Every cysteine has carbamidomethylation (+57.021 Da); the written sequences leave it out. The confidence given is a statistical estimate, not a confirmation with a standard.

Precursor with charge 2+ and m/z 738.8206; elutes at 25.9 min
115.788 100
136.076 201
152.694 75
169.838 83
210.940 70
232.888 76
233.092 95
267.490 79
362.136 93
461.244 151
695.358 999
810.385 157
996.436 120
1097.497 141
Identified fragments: 461.244 -> y4; 695.358 -> y6; 810.385 -> y7; 1097.497 -> y10; 233.092 -> b2-18; 362.136 -> b3-18; 136.076 -> immonium Y
Sequences that fit: {"YSETDADPHNATR": "medium", "YTDTDADPHNATR": "very low"}
Neutral mass: 1475.627 Da

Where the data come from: The proteins were cleaved with trypsin. Spectra were acquired by HCD fragmentation; the instrument was Q Exactive.